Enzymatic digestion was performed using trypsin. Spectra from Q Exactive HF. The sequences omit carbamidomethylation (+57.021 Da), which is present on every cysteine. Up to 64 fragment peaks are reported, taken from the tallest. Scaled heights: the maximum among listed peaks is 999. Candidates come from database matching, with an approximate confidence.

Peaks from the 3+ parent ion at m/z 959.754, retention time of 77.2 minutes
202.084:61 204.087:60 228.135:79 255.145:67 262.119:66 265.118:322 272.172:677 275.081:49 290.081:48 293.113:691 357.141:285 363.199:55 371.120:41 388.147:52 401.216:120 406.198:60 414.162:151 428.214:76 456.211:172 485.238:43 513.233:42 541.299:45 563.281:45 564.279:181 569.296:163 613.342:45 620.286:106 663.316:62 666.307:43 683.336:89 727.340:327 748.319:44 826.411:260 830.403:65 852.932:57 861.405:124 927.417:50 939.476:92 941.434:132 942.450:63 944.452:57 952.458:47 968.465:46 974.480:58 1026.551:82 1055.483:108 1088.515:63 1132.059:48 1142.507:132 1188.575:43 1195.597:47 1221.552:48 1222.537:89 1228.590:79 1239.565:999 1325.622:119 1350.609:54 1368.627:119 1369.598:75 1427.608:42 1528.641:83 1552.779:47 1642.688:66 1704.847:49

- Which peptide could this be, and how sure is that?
  YEIPSGDVLNFNCEPSNDVYYEPR
Confidence: 90%

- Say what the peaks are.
  202.084 int(SN)
228.135 int(LN)
255.145 y2-NH3
262.119 int(NF)
265.118 a2
272.172 y2
275.081 int(NC)
290.081 int(CE)
293.113 b2
357.141 int(PSGD)
401.216 y3
406.198 b3
414.162 int(PSND)
456.211 int(PSGDV)
485.238 b4-H2O
513.233 int(PSNDV)
564.279 y4
569.296 int(PSGDVL)
620.286 y10++
727.340 y5
826.411 y6
861.405 b8
941.434 y7
974.480 b9
1055.483 y8
1088.515 b10
1142.507 y9
1221.552 y10-H2O
1222.537 y10-NH3
1239.565 y10
1350.609 y11-H2O
1368.627 y11
1528.641 y12
1642.688 y13